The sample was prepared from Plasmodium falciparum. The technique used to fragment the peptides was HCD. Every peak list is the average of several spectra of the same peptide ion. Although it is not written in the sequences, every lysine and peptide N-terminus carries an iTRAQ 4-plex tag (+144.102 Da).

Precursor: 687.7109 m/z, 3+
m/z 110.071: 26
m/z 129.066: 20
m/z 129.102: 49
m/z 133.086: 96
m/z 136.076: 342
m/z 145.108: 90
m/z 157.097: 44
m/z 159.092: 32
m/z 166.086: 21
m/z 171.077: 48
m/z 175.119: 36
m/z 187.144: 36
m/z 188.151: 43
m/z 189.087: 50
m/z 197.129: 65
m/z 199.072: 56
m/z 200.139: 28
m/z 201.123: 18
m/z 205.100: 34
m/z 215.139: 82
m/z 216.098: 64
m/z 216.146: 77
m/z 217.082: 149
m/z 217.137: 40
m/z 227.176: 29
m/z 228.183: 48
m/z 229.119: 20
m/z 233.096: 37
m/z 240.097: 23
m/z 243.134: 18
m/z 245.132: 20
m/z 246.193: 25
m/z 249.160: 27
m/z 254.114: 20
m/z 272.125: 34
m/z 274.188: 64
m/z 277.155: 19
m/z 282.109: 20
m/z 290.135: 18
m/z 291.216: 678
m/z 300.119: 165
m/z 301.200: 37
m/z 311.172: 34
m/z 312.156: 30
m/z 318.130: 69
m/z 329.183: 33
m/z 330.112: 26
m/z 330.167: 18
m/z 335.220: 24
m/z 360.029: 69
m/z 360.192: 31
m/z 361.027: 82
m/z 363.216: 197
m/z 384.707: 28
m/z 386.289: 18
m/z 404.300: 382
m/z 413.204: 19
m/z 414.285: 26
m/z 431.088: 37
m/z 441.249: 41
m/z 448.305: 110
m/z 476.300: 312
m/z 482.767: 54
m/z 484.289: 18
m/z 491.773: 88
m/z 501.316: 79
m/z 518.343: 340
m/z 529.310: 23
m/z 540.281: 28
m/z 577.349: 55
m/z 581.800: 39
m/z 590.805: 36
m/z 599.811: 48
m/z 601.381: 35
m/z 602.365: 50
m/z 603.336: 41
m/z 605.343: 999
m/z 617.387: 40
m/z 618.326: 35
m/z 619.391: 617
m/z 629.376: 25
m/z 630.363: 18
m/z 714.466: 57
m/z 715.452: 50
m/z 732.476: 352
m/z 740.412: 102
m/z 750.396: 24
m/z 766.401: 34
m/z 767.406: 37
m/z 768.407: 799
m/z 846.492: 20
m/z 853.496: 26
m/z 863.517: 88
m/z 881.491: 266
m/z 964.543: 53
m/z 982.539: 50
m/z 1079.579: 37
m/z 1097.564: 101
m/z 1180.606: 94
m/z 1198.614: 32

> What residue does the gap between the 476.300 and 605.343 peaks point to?
Peak-to-peak difference 129.043; matches glutamate (E), residue mass 129.043.

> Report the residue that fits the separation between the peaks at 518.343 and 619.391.
A difference of 101.048 is observed; it matches threonine (T), residue mass 101.048.

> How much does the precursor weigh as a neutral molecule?
Mass (neutral) 2060.111 Da, computed as (m/z − 1.00728) × 3.

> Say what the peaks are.
291.216 y1 +K
404.300 y2 +L
518.343 y3 +N
619.391 y4 +T
732.476 y5 +L
863.517 y6 +M
216.146 b1 +A
363.216 b2 +F
476.300 b3 +L
605.343 b4 +E
768.407 b5 +Y
881.491 b6 +L
982.539 b7 +T
1097.564 b8 +D
1198.614 b9 +T
274.188 y1-17
386.289 y2-18
501.316 y3-17
601.381 y4-18
602.365 y4-17
714.466 y5-18
715.452 y5-17
846.492 y6-17
750.396 b5-18
188.151 a1
335.220 a2
448.305 a3
577.349 a4
740.412 a5
853.496 a6
187.144 int. LT-28
189.087 int. TD-28
197.129 int. LT-18
199.072 int. TD-18
205.100 int. TM-28
215.139 int. LT
216.098 int. TN
217.082 int. TD
217.137 int. ML-28
233.096 int. TM
243.134 int. LE
245.132 int. ML
249.160 int. YL-28
277.155 int. YL
300.119 int. TDT-18
311.172 int. LTN-18
312.156 int. LTD-18
318.130 int. TDT
329.183 int. LTN
330.167 int. LTD
136.076 immonium Y
145.108 whole tag

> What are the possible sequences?
  AFLEYLTDTMLTNLK [99%]

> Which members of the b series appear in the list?
b1, b2, b3, b4, b5, b6, b7, b8 and b9.

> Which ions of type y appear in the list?
y1, y2, y3, y4, y5 and y6.

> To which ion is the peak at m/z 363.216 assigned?
Peak at m/z 363.216, assigned b2: the first 2 residues (AF), charge 1+.